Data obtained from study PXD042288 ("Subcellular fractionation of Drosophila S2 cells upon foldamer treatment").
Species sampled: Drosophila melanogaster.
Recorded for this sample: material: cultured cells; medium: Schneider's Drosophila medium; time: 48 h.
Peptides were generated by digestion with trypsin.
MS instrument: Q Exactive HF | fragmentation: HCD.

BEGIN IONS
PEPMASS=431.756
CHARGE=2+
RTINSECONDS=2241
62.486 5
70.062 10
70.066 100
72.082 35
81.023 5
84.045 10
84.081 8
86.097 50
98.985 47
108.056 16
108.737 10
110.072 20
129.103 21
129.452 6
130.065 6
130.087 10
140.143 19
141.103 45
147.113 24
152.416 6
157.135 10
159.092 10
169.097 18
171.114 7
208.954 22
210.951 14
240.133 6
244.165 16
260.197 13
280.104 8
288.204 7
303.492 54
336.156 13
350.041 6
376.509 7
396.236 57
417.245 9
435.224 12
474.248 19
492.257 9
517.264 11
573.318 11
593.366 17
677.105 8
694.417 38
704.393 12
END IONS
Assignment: APTSFVIK [confident]
Mods: none
Elemental formula: C41H67N9O11
Explained intensity: 53%
From protein: LP02352p (Dmel\CG18596, Q9VD22)
Location: 649-656
Precursor neutral mass: 861.497 Da
Ions assigned: 147.113 (y1), 260.197 (y2), 593.366 (y5), 694.417 (y6), 396.236 (y7^2), 169.097 (b2), 129.103 (y1-H2O), 130.087 (y1-NH3), 141.103 (a2), 336.156 (internal-TSF), 435.224 (internal-TSFV), 70.066 (immonium P), 72.082 (immonium V), 84.081 (immonium K-NH3), 86.097 (immonium L/I)